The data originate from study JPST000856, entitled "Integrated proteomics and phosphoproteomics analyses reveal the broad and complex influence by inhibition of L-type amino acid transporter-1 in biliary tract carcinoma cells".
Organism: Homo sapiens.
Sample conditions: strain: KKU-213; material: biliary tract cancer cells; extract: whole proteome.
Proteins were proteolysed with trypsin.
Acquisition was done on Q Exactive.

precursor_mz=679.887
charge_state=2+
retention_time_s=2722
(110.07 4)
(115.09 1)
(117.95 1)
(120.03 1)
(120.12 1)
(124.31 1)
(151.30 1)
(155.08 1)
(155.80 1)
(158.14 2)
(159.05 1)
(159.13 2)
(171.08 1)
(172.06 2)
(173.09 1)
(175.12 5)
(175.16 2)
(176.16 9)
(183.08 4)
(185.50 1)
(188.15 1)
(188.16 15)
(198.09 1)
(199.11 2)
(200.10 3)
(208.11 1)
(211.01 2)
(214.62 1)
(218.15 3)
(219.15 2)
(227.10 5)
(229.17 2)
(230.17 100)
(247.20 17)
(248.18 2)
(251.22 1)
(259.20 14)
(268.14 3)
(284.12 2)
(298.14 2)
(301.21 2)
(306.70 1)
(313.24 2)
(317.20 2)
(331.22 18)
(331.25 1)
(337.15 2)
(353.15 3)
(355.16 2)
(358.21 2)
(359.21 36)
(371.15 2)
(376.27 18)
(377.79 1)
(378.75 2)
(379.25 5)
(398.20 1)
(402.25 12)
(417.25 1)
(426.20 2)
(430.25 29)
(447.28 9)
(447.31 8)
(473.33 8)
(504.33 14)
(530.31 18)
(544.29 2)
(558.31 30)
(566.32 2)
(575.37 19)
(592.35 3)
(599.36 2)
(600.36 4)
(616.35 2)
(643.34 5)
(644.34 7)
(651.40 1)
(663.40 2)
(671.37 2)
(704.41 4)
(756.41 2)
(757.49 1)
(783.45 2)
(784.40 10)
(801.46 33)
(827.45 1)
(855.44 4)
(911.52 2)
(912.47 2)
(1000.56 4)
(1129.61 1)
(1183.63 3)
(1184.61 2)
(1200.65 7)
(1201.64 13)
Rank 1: [TMT6plex]-EAQPEAGAK[TMT6plex]
Confidence: secure, 99%
Matched intensity: 65%; Bonds covered: 8 of 8; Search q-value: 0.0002; From protein: Leukocyte receptor cluster member 9 (LENG9, Q96B70); Position in protein: 74-82; Taxon: Homo sapiens; Measured neutral mass: 1357.759 Da
Fragment assignments:
PE-28 internal: 199.11
AQ internal: 200.10
PE internal: 227.10
whole tag: 230.17
PEA internal: 298.14
a1: 331.22
QPE-18 internal: 337.15
QPE internal: 355.16
b1: 359.21
y1: 376.27
a2: 402.25
AQPE internal: 426.20
b2: 430.25
y2: 447.31
y3: 504.33
a3: 530.31
b3: 558.31
y4: 575.37
precursor-17^2+: 671.37
y5: 704.41
a5: 756.41
y6-18: 783.45
b5: 784.40
y6: 801.46
a6: 827.45
b6: 855.44
y7-18: 911.52
y8: 1000.56